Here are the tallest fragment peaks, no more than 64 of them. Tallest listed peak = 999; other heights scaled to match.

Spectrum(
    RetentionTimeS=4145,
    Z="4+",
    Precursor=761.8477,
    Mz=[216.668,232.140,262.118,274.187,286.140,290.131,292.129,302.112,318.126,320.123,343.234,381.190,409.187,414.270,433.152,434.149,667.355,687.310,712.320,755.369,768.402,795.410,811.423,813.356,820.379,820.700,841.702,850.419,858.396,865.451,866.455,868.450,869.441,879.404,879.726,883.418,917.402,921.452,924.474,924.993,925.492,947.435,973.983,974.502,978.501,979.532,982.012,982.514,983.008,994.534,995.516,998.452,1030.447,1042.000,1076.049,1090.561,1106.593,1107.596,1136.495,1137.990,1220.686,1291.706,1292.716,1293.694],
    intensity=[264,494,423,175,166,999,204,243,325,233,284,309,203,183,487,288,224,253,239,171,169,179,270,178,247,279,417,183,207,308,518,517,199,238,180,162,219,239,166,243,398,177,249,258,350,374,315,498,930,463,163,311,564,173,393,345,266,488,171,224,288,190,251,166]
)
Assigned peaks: 232.140 (y2), 712.320 (y13 2+), 813.356 (y15 2+), 917.402 (y17 2+), 1030.447 (y19 2+), 687.310 (y19 3+), 1137.990 (y21 2+), 841.702 (y23 3+), 879.404 (y24 3+), 947.435 (y26 3+), 262.118 (b3), 409.187 (b4), 998.452 (b18 2+), 381.190 (a4), 286.140 (int(LDG))
Assignment: GFGFITFTNPEHASDAM[+15.9949]RAMNGESLDGR
Reliability: uncertain, 60%
Close rivals: GFGFITFTNPEHASDAMRAM[+15.9949]NGESLDGR (outside chance, 30%)
The doubt is over which residue is modified.
From protein: RNA-binding protein 3 (Rbm3, O89086) | Residues: 48-75
Further peaks fit a co-eluting peptide: MWDLNSNQAIQIAQHDAPVK (3+, m/z 760.38): 318.126 (b2), 343.234 (y3), 414.270 (y4), 433.152 (b3), 865.451 (y8), 1106.593 (y10)

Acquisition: Sample from Mus musculus. Sample conditions: strain: NRAS-mutated mouse melanoma cells; material: cultured melanoma cells; medium: HAM F-12 with 10% fetal bovine serum; extract: anti-ARAF immunoprecipitation, on-bead tryptic digest. Protein digestion was performed with trypsin. Spectra from Q Exactive HF-X, fragmentation method HCD.